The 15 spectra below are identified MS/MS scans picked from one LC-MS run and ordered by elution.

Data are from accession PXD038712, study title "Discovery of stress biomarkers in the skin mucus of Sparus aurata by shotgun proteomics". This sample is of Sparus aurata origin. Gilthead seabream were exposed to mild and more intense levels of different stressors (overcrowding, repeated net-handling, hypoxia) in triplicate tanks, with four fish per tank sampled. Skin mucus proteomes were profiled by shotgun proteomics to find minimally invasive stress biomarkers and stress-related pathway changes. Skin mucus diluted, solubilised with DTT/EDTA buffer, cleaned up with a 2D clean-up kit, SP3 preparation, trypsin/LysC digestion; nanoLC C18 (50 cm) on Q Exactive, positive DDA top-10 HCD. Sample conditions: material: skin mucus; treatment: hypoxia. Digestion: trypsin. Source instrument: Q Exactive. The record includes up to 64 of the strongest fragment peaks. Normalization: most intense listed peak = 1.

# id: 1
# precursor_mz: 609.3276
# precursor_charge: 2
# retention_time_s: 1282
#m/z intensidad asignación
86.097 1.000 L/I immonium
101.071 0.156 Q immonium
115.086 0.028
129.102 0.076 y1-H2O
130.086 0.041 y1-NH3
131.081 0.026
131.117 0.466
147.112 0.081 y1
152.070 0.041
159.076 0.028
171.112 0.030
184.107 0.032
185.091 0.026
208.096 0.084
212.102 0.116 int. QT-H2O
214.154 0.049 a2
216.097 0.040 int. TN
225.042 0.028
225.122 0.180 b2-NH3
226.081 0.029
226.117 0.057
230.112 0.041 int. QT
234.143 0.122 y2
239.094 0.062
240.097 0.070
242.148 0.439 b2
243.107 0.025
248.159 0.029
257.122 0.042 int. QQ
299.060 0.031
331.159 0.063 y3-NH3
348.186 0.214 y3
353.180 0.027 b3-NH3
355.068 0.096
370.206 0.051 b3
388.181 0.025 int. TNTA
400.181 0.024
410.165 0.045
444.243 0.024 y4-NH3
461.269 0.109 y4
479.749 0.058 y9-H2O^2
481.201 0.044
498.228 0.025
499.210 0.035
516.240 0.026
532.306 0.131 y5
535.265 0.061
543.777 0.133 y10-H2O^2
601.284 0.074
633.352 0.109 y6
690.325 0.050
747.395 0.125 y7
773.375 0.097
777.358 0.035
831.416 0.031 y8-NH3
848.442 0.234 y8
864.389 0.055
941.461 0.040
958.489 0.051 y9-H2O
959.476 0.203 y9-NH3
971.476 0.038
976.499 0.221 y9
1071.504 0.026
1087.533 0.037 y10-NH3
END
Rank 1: LQQTNTALNSK
Match confidence: 0.99
Chemical formula: C50H88N16O19
Source protein: IQ motif containing GTPase activating protein 1 (IQGAP1, A0A671W2W0)

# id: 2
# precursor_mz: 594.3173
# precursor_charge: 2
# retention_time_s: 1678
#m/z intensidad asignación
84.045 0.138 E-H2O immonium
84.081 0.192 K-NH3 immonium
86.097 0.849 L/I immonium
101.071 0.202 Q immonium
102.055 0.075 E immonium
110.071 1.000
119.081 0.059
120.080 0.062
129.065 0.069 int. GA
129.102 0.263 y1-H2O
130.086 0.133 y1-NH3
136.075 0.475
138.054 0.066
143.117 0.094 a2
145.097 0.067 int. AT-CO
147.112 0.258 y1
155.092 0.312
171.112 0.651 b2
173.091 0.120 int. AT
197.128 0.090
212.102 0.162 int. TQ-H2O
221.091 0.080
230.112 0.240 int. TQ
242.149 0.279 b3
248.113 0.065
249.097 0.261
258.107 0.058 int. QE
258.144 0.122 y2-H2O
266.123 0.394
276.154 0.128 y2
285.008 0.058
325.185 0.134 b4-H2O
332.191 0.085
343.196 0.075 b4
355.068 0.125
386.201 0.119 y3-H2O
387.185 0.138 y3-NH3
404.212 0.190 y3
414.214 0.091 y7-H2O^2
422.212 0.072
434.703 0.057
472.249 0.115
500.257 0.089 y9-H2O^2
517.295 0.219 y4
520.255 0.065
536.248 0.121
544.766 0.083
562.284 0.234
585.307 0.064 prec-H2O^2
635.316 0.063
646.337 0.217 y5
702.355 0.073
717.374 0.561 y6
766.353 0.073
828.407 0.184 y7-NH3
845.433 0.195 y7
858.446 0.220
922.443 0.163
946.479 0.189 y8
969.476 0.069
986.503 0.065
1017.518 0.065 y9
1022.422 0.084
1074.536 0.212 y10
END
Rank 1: LGATQAEIQEK
Match confidence: 0.99
Chemical formula: C50H86N14O19
Source protein: FinTRIM family, member 83 (ftr83, A0A671U860)

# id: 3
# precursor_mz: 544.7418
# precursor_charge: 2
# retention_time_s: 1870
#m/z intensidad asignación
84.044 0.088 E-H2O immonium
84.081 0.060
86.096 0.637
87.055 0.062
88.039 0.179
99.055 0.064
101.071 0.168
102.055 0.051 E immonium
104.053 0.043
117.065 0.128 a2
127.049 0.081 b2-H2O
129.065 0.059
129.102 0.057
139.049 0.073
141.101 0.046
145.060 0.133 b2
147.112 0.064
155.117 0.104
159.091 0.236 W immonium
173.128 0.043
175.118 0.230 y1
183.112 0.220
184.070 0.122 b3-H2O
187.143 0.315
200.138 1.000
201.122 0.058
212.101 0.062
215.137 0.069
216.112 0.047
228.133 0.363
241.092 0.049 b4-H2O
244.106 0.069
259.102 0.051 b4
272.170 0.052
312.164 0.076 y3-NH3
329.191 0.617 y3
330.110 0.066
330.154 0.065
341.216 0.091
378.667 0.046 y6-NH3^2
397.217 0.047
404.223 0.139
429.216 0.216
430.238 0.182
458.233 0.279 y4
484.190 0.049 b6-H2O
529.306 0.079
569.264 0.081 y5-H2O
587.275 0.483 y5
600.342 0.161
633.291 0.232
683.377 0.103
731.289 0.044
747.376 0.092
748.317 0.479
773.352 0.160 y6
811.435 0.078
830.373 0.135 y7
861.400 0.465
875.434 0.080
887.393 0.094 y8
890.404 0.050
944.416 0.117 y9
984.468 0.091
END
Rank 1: GSGGGWEEPGR
Match confidence: 0.99
Chemical formula: C45H65N15O17
Source protein: Desmoplakin b (LOC115591463, A0A671W225)
Probable co-eluting peptide: TLQM[+15.9949]AVSAPR (2+, m/z 545.29): b2 215.137, y2 272.170, y4 430.238, y5 529.306, y6 600.342, y7 747.376, y8 875.434

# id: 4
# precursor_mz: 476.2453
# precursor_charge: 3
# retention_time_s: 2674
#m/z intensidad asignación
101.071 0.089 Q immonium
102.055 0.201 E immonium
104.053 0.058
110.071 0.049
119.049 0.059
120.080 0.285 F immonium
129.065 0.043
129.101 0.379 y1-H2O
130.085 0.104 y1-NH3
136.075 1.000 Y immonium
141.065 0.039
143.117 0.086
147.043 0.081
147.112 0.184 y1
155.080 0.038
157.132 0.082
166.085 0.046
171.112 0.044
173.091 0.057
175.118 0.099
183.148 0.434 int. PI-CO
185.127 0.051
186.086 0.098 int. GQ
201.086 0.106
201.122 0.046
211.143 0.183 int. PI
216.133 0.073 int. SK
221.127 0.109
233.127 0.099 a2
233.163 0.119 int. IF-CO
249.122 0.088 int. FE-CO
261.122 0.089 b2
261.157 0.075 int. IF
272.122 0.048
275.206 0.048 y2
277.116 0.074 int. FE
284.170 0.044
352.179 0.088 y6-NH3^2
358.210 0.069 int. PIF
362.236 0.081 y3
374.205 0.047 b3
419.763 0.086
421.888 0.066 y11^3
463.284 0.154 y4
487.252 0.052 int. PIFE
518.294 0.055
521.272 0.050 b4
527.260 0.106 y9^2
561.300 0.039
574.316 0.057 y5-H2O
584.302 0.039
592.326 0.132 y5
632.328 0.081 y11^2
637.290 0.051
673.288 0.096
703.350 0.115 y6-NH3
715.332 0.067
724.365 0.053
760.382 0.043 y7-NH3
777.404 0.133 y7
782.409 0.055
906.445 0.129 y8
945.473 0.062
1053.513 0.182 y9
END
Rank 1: YPIFEGQETSKK
Match confidence: 0.99
Chemical formula: C65H99N15O21
Source protein: Glycine--tRNA ligase (GARS1, A0A671WH87)

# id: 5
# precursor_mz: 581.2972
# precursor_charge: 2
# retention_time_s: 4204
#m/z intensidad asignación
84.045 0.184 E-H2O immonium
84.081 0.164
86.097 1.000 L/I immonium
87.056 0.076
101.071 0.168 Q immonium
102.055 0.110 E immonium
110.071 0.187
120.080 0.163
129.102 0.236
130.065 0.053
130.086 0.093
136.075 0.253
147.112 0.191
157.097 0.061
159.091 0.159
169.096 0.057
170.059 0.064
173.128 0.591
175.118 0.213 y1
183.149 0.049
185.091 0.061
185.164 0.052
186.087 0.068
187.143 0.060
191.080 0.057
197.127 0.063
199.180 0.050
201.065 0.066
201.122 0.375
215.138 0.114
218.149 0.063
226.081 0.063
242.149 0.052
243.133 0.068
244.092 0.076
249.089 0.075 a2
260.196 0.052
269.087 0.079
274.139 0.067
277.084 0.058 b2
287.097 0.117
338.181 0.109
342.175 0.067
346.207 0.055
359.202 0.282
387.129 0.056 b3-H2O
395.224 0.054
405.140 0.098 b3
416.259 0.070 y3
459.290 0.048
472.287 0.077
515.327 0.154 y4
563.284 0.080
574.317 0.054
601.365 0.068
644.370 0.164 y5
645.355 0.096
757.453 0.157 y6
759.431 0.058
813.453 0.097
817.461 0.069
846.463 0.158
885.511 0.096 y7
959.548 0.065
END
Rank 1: M[+15.9949]EQLEVQLR
Match confidence: 0.90
Chemical formula: C48H84N14O17S
Source protein: Tropomyosin alpha-3 chain-like (LOC115581997, A0A671UX99)

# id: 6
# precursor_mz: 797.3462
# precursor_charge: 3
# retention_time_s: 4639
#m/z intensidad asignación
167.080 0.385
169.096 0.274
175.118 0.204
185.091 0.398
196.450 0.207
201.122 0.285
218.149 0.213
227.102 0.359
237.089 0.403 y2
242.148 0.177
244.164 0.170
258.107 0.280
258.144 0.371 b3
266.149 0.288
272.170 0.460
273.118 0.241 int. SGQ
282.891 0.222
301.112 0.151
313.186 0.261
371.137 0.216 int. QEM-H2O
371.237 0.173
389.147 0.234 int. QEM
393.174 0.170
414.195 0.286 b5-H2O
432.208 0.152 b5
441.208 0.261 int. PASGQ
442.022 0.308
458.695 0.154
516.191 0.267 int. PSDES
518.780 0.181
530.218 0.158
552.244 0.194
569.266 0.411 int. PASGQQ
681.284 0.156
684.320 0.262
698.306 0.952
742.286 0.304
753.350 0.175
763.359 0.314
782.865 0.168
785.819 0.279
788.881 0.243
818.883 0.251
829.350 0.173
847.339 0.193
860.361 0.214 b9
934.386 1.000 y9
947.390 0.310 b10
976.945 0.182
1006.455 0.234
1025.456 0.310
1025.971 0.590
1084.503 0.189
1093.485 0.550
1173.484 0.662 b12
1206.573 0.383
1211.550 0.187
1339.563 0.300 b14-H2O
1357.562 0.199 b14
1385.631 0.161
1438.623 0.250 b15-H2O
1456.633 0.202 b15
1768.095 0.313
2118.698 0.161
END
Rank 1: SGISSPSDESPEPSVPASGQQEMS
Match confidence: 0.90
Chemical formula: C96H152N26O43S
Source protein: Protein farnesyltransferase/geranylgeranyltransferase type-1 subunit alpha (FNTA, A0A671Y807)
Probable co-eluting peptide: GGGEIPHHQPSNPGQAAYQPPAASQNYHC[+57.0215]EPTPEPVR (5+, m/z 795.97): y1 175.118, b4 301.112, y3 371.237, y9 1084.503, b12 1211.550

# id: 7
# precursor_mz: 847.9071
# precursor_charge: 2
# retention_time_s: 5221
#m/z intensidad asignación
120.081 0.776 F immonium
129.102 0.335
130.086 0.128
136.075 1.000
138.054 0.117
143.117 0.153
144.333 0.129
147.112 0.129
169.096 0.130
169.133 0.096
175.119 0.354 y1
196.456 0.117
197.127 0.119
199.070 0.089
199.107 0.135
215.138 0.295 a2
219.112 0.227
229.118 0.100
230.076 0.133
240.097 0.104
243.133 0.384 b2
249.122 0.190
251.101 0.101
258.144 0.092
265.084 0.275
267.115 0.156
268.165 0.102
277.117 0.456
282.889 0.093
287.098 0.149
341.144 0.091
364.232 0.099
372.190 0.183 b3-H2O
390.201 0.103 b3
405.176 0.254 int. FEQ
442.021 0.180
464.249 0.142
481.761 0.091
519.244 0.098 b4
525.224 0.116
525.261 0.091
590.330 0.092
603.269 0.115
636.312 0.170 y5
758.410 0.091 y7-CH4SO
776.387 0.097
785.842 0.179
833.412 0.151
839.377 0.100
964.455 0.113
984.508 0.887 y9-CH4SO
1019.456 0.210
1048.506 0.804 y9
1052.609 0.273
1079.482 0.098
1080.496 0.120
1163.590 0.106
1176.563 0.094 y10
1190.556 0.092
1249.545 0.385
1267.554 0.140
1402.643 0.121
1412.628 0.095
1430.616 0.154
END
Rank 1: EIFEQPESVVNTM[+15.9949]R
Match confidence: 0.90
Chemical formula: C72H115N19O26S

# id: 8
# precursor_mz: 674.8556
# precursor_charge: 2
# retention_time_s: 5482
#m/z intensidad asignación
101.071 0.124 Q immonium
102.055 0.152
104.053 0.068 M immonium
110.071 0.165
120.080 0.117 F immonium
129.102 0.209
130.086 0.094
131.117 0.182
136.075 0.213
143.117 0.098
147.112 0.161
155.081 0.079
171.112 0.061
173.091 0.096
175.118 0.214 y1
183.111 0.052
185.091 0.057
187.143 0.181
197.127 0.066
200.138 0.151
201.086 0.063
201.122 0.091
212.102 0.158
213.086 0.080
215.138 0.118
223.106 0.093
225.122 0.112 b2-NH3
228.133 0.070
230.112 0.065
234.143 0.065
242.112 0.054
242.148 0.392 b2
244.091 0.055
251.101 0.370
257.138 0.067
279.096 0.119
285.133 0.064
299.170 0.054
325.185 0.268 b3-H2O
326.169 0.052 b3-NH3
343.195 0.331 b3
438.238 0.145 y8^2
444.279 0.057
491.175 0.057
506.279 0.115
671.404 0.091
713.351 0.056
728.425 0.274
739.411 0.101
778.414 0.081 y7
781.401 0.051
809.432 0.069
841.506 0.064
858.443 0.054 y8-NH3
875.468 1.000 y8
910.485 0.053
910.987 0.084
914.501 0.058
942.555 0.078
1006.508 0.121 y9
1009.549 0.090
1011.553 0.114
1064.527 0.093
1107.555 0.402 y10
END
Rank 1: IQTMPGFANTLR
Match confidence: 0.90
Chemical formula: C59H97N17O17S
Source protein: Solute carrier family 25 member 3 (SLC25A3, A0A671V716)
Probable co-eluting peptide: DYETLGPLQVSK (2+, m/z 675.35): y1 147.112, y2 234.143, b2 279.096, y6 671.404, y7 728.425, y8 841.506, y9 942.555

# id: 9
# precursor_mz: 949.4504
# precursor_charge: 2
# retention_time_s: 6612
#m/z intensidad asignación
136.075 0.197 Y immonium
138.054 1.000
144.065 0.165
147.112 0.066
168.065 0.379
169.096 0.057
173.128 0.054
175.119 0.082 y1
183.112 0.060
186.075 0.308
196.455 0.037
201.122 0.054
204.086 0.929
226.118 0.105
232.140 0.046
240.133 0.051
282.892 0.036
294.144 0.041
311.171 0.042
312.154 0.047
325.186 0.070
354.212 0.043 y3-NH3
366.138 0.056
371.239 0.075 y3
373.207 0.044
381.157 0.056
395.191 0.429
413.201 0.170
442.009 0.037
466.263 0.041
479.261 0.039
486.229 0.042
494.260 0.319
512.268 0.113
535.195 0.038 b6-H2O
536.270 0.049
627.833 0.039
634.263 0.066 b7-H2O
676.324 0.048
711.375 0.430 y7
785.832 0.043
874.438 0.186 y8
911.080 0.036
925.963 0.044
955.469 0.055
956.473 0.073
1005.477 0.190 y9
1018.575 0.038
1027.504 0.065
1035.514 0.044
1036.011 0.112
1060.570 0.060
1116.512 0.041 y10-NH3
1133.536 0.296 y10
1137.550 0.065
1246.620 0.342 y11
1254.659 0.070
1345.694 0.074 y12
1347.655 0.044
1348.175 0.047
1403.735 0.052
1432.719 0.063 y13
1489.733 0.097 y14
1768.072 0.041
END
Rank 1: MGGYGSVIQMYPGGEPVR
Match confidence: 0.99
Chemical formula: C83H128N22O25S2
Source protein: tRNA (adenine(58)-N(1))-methyltransferase non-catalytic subunit TRM6 (TRMT6, A0A671U5F9)

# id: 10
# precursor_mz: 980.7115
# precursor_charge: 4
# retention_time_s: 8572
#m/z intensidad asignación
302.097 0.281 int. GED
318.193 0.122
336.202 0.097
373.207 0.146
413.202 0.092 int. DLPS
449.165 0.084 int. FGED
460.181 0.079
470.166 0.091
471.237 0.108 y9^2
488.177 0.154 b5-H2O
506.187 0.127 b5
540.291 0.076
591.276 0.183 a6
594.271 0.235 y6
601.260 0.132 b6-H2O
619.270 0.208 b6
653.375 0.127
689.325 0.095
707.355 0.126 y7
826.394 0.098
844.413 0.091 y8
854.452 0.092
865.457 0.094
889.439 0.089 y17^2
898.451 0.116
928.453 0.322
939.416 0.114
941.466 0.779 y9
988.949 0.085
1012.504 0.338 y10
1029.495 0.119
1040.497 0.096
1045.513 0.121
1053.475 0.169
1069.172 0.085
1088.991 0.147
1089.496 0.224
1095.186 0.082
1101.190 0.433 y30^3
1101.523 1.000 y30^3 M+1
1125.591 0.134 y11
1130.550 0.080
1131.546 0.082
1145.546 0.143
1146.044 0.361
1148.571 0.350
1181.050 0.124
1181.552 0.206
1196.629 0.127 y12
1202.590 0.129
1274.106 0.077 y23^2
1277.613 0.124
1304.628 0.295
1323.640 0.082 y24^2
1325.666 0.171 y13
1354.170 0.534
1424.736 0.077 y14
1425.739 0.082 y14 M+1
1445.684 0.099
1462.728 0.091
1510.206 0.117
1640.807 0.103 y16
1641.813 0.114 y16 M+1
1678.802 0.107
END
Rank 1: GFGEDLPSVENEVEEHNIFHSEVEALAPHISTSGDK
Match confidence: 0.90
Chemical formula: C170H255N45O62
Source protein: Periplakin (PPL, A0A671V0I1)

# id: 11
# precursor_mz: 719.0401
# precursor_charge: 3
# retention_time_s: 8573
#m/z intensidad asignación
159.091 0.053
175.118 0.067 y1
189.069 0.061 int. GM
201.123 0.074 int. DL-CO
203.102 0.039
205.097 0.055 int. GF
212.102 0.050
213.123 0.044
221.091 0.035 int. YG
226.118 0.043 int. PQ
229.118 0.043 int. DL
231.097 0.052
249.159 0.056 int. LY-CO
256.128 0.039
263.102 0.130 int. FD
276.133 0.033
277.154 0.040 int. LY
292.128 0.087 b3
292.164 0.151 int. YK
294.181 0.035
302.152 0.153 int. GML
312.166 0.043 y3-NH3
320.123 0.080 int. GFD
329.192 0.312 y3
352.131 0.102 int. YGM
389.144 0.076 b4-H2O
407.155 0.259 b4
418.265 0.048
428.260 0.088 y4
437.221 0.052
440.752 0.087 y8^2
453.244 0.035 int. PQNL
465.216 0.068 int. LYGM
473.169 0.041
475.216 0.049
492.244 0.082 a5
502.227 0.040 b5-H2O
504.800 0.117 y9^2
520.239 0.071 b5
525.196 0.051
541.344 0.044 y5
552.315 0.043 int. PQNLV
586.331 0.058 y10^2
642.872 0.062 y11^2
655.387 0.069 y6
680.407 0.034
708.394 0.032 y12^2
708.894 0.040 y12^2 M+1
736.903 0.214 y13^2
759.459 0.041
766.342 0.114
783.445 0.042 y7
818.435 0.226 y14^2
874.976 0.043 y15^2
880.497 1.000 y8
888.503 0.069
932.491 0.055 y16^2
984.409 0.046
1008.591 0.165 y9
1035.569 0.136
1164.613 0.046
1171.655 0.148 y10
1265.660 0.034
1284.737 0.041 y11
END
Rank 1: SGFDLYGMLYKPQNLVPGR
Match confidence: 0.99
Chemical formula: C99H151N25O27S
Source protein: dipeptidyl-peptidase IV (DPP9, A0A671VDL2)

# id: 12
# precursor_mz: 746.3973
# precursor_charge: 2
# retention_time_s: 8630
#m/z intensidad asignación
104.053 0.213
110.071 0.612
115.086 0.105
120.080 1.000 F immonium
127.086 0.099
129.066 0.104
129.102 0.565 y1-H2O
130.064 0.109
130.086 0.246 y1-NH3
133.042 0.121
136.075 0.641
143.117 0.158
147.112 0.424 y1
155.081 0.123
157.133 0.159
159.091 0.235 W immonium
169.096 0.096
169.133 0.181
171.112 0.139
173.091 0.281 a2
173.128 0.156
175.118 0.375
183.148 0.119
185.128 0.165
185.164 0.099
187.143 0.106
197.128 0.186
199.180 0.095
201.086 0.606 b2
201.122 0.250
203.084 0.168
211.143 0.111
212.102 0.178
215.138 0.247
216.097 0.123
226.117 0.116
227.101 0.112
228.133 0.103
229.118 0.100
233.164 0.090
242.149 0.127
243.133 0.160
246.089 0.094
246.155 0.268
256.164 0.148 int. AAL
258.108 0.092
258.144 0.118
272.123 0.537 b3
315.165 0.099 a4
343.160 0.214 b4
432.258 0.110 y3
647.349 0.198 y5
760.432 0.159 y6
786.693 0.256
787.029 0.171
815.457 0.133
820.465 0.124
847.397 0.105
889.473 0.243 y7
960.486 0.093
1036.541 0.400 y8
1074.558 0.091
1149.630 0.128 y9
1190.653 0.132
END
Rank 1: AEAALFELSQWVK
Match confidence: 0.99
Chemical formula: C70H106N16O20
Source protein: Prostaglandin reductase 2 (PTGR2, A0A671YVV8)

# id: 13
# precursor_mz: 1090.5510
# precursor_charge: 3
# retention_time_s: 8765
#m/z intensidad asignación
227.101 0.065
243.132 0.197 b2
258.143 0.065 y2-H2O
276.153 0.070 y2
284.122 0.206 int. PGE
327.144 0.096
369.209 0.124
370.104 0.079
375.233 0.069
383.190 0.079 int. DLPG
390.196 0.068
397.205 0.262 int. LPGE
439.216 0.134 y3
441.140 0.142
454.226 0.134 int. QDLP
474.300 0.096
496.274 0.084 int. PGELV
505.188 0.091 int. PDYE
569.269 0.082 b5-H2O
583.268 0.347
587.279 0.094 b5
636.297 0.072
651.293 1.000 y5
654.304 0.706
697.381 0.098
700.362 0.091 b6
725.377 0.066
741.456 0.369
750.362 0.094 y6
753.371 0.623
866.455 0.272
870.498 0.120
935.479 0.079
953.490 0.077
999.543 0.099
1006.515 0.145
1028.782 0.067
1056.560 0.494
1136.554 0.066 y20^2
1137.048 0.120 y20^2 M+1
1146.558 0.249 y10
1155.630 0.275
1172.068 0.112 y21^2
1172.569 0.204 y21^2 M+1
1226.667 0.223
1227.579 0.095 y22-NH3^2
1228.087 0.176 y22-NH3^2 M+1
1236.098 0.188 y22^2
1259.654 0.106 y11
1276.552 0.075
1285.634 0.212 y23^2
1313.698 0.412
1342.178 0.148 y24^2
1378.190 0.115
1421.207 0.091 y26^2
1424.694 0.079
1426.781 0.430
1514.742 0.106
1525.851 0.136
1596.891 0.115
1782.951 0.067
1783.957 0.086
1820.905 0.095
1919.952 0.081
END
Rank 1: LEWSALVQAADELGQRQDLPGELVPDYEK
Match confidence: 0.90
Chemical formula: C145H225N37O49
Source protein: Multifunctional methyltransferase subunit TRM112-like protein (TRMT112, A0A671XIG0)

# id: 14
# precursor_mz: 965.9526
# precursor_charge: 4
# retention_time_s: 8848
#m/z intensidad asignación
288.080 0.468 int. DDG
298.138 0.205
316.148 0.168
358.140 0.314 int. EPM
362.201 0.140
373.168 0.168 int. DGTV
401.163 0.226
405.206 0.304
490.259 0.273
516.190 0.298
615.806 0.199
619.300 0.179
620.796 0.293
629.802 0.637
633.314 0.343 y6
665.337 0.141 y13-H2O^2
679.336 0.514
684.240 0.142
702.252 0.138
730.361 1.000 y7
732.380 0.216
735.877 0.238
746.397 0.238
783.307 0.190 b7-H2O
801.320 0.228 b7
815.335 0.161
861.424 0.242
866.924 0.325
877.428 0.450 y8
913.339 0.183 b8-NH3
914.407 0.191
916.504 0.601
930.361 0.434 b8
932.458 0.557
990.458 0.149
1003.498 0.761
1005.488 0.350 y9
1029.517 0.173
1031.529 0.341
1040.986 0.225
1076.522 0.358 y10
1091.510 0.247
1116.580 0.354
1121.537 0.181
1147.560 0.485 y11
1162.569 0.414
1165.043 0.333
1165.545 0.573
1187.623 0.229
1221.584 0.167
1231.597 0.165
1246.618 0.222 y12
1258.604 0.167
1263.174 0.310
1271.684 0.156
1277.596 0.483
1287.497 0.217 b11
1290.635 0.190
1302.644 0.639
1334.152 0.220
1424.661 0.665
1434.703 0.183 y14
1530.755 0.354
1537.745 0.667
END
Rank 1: VAEEENEEPMEIPSEDDGTVLLSTVAAQFPGAC[+57.0215]GLR
Match confidence: 0.90
Chemical formula: C163H258N42O62S2
Source protein: TAR DNA-binding protein 43 (TARDBP, A0A671WC67)

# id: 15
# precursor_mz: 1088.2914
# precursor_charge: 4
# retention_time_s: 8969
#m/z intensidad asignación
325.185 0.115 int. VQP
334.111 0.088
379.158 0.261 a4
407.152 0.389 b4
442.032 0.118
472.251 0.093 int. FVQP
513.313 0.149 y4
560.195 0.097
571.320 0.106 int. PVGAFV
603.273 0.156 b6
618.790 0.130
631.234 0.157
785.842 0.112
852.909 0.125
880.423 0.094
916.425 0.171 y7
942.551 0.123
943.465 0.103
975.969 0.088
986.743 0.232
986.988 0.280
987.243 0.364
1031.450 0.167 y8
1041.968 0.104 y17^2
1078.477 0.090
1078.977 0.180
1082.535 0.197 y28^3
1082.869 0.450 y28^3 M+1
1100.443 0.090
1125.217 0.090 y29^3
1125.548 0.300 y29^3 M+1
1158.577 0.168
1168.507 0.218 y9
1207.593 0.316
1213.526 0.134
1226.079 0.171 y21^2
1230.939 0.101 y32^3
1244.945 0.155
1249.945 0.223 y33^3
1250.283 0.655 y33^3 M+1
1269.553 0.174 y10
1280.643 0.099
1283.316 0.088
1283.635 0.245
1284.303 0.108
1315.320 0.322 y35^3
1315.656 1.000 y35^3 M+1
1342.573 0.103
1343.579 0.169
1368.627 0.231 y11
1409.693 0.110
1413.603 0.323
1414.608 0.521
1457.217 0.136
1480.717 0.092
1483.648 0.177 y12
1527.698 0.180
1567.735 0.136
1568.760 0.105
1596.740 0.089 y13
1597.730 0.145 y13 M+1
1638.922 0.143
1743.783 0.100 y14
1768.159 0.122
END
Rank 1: YGGEPVGAFVQPSLRPLMPSIAHAMFLDVTHDNEC[+57.0215]PIQR
Match confidence: 0.90
Chemical formula: C193H297N53O56S3
Source protein: Glycogen debranching enzyme (AGL, A0A671UFB2)